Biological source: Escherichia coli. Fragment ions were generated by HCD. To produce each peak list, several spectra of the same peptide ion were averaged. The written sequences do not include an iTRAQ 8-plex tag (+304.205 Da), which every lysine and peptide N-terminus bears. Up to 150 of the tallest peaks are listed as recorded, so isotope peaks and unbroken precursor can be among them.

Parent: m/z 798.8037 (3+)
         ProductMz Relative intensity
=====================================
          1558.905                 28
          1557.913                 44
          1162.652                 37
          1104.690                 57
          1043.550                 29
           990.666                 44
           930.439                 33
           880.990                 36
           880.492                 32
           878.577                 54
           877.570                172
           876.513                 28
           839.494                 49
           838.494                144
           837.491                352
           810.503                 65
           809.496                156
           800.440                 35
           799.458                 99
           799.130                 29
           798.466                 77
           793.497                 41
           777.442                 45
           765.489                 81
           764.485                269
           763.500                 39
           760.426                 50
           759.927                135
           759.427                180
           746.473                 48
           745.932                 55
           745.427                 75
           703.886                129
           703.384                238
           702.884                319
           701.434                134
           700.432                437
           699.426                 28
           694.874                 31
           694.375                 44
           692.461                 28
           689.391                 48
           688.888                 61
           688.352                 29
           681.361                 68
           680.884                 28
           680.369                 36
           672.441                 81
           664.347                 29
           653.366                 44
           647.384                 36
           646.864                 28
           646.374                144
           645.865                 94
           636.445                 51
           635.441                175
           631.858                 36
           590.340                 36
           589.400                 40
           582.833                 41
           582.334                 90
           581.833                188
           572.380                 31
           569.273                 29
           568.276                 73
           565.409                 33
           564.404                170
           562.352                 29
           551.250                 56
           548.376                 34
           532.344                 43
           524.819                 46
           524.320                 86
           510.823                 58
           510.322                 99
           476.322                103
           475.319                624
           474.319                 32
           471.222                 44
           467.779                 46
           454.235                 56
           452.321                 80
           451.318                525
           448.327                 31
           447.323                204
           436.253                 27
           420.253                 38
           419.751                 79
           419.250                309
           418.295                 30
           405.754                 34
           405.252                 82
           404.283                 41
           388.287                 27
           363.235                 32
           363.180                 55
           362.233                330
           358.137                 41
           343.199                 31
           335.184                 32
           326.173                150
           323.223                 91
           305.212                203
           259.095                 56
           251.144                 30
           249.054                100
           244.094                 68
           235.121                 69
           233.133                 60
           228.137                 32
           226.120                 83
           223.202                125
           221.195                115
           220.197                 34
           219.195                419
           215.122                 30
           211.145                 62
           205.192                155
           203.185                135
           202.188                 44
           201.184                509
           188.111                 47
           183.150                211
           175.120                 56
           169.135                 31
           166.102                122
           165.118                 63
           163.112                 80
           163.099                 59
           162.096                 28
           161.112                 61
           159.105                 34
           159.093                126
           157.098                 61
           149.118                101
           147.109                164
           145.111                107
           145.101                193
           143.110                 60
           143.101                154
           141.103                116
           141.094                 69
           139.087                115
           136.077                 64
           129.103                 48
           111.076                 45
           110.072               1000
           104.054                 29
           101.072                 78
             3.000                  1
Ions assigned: 101.072 -> Q immonium, 110.072 -> H immonium, 111.076 -> H immonium iso1, 183.150 -> int LP-CO, 211.145 -> int LP, 226.120 -> int PQ, 228.137 -> int NL, 235.121 -> int HP, 244.094 -> int DQ, 305.212 -> intact tag, 326.173 -> int PID, 358.137 -> int DQN, 362.233 -> b1, 363.180 -> int PQH, 363.235 -> b1 iso1, 419.250 -> b5++, 419.751 -> b5++ iso1, 420.253 -> b5++ iso2, 447.323 -> a2, 448.327 -> a2 iso1, 451.318 -> y1, 452.321 -> y1 iso1, 454.235 -> int PIDQ, 467.779 -> b6++, 471.222 -> int IDQN, 475.319 -> b2, 476.322 -> b2 iso1, 524.320 -> b7++, 524.819 -> b7++ iso1, 564.404 -> y2, 565.409 -> y2 iso1, 568.276 -> int PIDQN, 569.273 -> int PIDQN iso1, 572.380 -> b3, 581.833 -> b8++, 582.334 -> b8++ iso1, 582.833 -> b8++ iso2, 635.441 -> y3, 636.445 -> y3 iso1, 645.865 -> b9++, 646.374 -> b9++ iso1, 672.441 -> a4, 681.361 -> int PIDQNL, 688.352 -> int PQHPID, 694.375 -> b10-NH3++, 694.874 -> b10-NH3++ iso1, 700.432 -> b4, 701.434 -> b4 iso1, 702.884 -> b10++, 703.384 -> b10++ iso1, 703.886 -> b10++ iso2, 746.473 -> y4-H2O, 759.427 -> b11++, 759.927 -> b11++ iso1, 760.426 -> b11++ iso2, 764.485 -> y4, 765.489 -> y4 iso1, 809.496 -> a5, 810.503 -> a5 iso1, 837.491 -> b5, 838.494 -> b5 iso1, 839.494 -> b5 iso2, 877.570 -> y5, 878.577 -> y5 iso1, 880.492 -> b13++, 880.990 -> b13++ iso1, 990.666 -> y6, 1104.690 -> y7, 1162.652 -> b8, 1557.913 -> y11, 1558.905 -> y11 iso1
Suggested sequence: GLPQHPIDQNLIEALK
Estimated probability: 0.99
Modifications: only the fixed ones
Formula: C94[13C]14H180N28[15N]2O30
Calculated monoisotopic mass: 2393.3892 Da
Bonds covered: 15 of 15
Taxon: Escherichia coli
Order not shown by the fragments: none